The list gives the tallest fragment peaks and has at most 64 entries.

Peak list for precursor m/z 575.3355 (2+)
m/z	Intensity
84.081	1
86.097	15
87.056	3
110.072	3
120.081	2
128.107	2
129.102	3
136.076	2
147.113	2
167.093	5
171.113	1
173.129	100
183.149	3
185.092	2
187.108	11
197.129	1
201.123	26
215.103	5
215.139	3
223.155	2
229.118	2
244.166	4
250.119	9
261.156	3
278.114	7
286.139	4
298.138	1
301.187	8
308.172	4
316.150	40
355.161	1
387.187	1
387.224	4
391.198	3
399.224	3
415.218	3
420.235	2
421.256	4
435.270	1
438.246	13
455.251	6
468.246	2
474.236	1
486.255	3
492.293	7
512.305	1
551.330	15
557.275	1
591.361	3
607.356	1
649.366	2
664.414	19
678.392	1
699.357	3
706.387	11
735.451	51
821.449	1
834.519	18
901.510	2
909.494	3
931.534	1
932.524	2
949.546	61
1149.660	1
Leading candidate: VTKTAIDVFR (90%)
Formula: C52H88N14O15
Calculated mass: 1148.6554 Da
Precursor error: +0.9 ppm
Cleavages seen: 4 of 9
Protein: DnaJ domain protein (NCAV_1766, A0A2K5ATI1)
Species: Candidatus Nitrosocaldus
Precursor neutral mass: 1148.656 Da
Residues the ladder does not order: V1-T2, T4-A5, I6-D7, V8-R10
Assignments: 84.081 -> immonium K-NH3, 86.097 -> immonium L/I, 120.081 -> immonium F, 173.129 -> a2, 187.108 -> int(DV-CO), 201.123 -> b2, 215.103 -> int(DV), 229.118 -> int(ID), 301.187 -> int(KTA), 399.224 -> int(AIDV), 421.256 -> y3, 649.366 -> y5, 821.449 -> y7, 931.534 -> y8-H2O, 932.524 -> y8-NH3, 949.546 -> y8, 1149.660 -> precursor

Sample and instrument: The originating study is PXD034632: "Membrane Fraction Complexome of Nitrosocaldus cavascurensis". The material is from Candidatus Nitrosocaldus cavascurensis. The study investigates the subunit composition of the archaeal ammonia monooxygenase (AMO) complex using blue-native PAGE complexome profiling of membrane protein complexes. This dataset covers the thermophilic ammonia-oxidizing archaeon Nitrosocaldus cavascurensis, grown as a bioreactor batch culture; selected gel bands from one membrane preparation were analysed by mass spectrometry. Sample conditions: material: cell membrane fraction; medium: freshwater medium with 1 mM ammonium chloride and 1 mM pyruvate; setting: bioreactor batch culture at 68 °C, pH 7.0; extract: n-dodecyl-beta-D-maltoside solubilized membrane proteins, blue-native PAGE gel bands. Protease for the digest: trypsin. Instrument | Q Exactive HF. The peak lists were processed by MaxQuant, which moves fragments of known charge to their 1+ m/z.